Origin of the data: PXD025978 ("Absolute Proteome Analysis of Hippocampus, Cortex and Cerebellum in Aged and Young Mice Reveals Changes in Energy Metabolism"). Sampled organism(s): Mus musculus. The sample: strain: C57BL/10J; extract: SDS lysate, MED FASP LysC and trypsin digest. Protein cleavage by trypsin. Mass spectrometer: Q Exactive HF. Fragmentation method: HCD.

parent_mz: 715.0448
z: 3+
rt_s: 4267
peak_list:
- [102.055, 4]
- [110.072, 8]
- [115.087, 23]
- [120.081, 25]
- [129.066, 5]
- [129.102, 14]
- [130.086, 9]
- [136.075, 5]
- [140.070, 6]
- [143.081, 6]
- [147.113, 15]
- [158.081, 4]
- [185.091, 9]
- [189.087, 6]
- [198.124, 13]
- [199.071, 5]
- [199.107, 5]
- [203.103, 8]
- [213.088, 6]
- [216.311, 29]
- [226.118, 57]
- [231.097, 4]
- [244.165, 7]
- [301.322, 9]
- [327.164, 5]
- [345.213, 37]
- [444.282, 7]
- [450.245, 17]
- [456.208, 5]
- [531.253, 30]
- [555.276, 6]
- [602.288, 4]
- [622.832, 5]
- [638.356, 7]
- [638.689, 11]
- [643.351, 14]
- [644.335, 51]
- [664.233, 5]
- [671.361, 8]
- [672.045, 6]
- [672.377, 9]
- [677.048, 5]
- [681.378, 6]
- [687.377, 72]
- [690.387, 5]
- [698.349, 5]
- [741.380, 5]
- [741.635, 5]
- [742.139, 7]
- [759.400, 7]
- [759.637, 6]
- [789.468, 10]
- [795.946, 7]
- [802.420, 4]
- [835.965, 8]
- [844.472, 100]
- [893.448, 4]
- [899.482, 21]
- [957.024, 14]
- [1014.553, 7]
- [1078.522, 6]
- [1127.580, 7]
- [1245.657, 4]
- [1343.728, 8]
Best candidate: ETPQPPRLPEVPTQEVPTK [highly likely, 90%]
Modified residues: none | Share of listed intensity explained: 39% | Cleavages seen: 8 of 18 | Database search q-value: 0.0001 | Species: Mus musculus | Order not fixed by the main ion series: E1-T2, P3-Q4, P6-V11, T13-E15, P17-T18
Labelled peaks: 102.055 (a1) | 129.102 (y1-H2O) | 130.086 (y1-NH3) | 147.113 (y1) | 203.103 (a2) | 213.088 (b2-H2O) | 231.097 (b2) | 327.164 (int. TPQ) | 345.213 (y3) | 444.282 (y4) | 450.245 (y8++) | 456.208 (b4) | 555.276 (int. PTQEV) | 622.832 (b11++) | 638.356 (y17+++) | 638.689 (y17+++ M+1) | 671.361 (b12++) | 690.387 (int. PPRLPE) | 795.946 (y14++) | 835.965 (y15-NH3++) | 844.472 (y15++) | 899.482 (y8) | 957.024 (y17++)